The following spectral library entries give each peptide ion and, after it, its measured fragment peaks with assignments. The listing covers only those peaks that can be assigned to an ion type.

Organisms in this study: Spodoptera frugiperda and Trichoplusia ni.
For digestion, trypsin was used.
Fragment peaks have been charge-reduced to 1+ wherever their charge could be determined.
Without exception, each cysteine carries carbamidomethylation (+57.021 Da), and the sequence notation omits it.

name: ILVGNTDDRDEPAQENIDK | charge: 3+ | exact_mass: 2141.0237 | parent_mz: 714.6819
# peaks
m/z:2028.951 intensity:220 id:y18, m/z:2011.933 intensity:24 id:y18-NH3, m/z:1915.865 intensity:999 id:y17, m/z:1898.840 intensity:110 id:y17-NH3
m/z:1816.797 intensity:726 id:y16, m/z:1799.775 intensity:106 id:y16-NH3, m/z:1759.777 intensity:97 id:y15, m/z:1645.732 intensity:70 id:y14
m/z:1429.654 intensity:107 id:y12, m/z:1314.631 intensity:37 id:y11, m/z:1043.494 intensity:34 id:y9, m/z:914.460 intensity:132 id:y8
m/z:746.370 intensity:32 id:y6, m/z:618.312 intensity:45 id:y5, m/z:489.268 intensity:61 id:y4, m/z:375.224 intensity:40 id:y3
m/z:262.140 intensity:112 id:y2, m/z:227.176 intensity:233 id:b2, m/z:199.181 intensity:337 id:a2, m/z:147.113 intensity:45 id:y1
m/z:129.103 intensity:23 id:y1-H2O
Confidence: very strong, 99%

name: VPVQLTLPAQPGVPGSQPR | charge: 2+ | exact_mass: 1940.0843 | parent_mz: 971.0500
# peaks
m/z:1744.973 intensity:40 id:y17, m/z:1645.902 intensity:42 id:y16, m/z:1628.885 intensity:12 id:y16-NH3, m/z:1517.847 intensity:109 id:y15
m/z:1404.760 intensity:232 id:y14, m/z:1303.711 intensity:152 id:y13, m/z:1190.628 intensity:999 id:y12, m/z:1173.608 intensity:15 id:y12-NH3
m/z:1093.576 intensity:35 id:y11, m/z:1022.539 intensity:34 id:y10, m/z:894.480 intensity:228 id:y9, m/z:877.454 intensity:12 id:y9-NH3
m/z:797.431 intensity:12 id:y8, m/z:751.472 intensity:32 id:b7, m/z:733.462 intensity:44 id:b7-H2O, m/z:723.480 intensity:17 id:a7
m/z:652.403 intensity:30 id:internal PVQLTL, m/z:641.336 intensity:131 id:y6, m/z:638.388 intensity:34 id:b6, m/z:624.309 intensity:25 id:y6-NH3
m/z:620.377 intensity:79 id:b6-H2O, m/z:550.301 intensity:11 id:internal PAQPGV, m/z:539.319 intensity:34 id:internal PVQLT, m/z:537.340 intensity:46 id:b5
m/z:509.345 intensity:28 id:a5, m/z:438.271 intensity:79 id:internal PVQL, m/z:424.256 intensity:75 id:b4, m/z:325.187 intensity:146 id:internal PVQ
m/z:297.155 intensity:18 id:internal PAQ, m/z:296.196 intensity:22 id:b3, m/z:272.172 intensity:15 id:y2, m/z:242.150 intensity:15 id:internal QL
m/z:197.129 intensity:45 id:b2, m/z:169.134 intensity:33 id:a2
Confidence: very strong, 99%

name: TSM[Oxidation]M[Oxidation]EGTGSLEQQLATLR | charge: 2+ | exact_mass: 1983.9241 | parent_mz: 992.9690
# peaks
m/z:1502.781 intensity:449 id:y14, m/z:1373.739 intensity:999 id:y13, m/z:1316.710 intensity:637 id:y12, m/z:1215.665 intensity:922 id:y11
m/z:1071.604 intensity:245 id:y9, m/z:958.524 intensity:441 id:y8, m/z:829.487 intensity:376 id:y7, m/z:573.369 intensity:315 id:y5
m/z:460.288 intensity:284 id:y4, m/z:175.119 intensity:292 id:y1
Confidence: very strong, 99%

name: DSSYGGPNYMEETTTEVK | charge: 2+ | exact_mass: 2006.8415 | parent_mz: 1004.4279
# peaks
m/z:1555.698 intensity:717 id:y14, m/z:1537.676 intensity:103 id:y14-H2O, m/z:1498.676 intensity:407 id:y13, m/z:1441.651 intensity:830 id:y12
m/z:1424.637 intensity:92 id:y12-NH3, m/z:1344.613 intensity:110 id:y11, m/z:1230.555 intensity:578 id:y10, m/z:1067.493 intensity:999 id:y9
m/z:941.369 intensity:60 id:b9, m/z:936.453 intensity:658 id:y8, m/z:918.447 intensity:102 id:y8-H2O, m/z:807.413 intensity:320 id:y7
m/z:678.369 intensity:330 id:y6, m/z:635.251 intensity:56 id:internal PNYME, m/z:577.321 intensity:231 id:y5, m/z:476.272 intensity:172 id:y4
m/z:435.153 intensity:70 id:b4-H2O, m/z:375.224 intensity:85 id:y3, m/z:375.167 intensity:133 id:internal PNY, m/z:357.214 intensity:76 id:y3-H2O
m/z:290.097 intensity:77 id:b3, m/z:272.088 intensity:473 id:b3-H2O, m/z:246.182 intensity:171 id:y2, m/z:212.103 intensity:181 id:internal PN
m/z:203.067 intensity:64 id:b2, m/z:185.056 intensity:86 id:b2-H2O, m/z:147.113 intensity:101 id:y1, m/z:136.076 intensity:419 id:Imm-Y
Confidence: very strong, 99%

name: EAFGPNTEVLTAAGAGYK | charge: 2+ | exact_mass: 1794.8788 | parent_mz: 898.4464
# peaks
m/z:1448.752 intensity:77 id:y15, m/z:1391.724 intensity:252 id:y14, m/z:1180.620 intensity:513 id:y12, m/z:1079.575 intensity:535 id:y11
m/z:1061.558 intensity:48 id:y11-H2O, m/z:950.531 intensity:663 id:y10, m/z:851.461 intensity:999 id:y9, m/z:738.381 intensity:636 id:y8
m/z:687.856 intensity:161 id:y14-NH3²⁺, m/z:637.331 intensity:198 id:y7, m/z:566.293 intensity:280 id:y6, m/z:541.260 intensity:55 id:internal PNTEV
m/z:495.258 intensity:260 id:y5, m/z:442.194 intensity:93 id:internal PNTE, m/z:416.192 intensity:52 id:internal FGPN, m/z:367.198 intensity:251 id:y3
m/z:330.144 intensity:44 id:b3-H2O, m/z:212.103 intensity:169 id:internal PN, m/z:201.086 intensity:162 id:b2, m/z:173.092 intensity:53 id:a2
m/z:147.113 intensity:68 id:y1, m/z:136.076 intensity:67 id:Imm-Y, m/z:130.086 intensity:36 id:y1-NH3, m/z:120.081 intensity:316 id:Imm-F
Confidence: very strong, 99%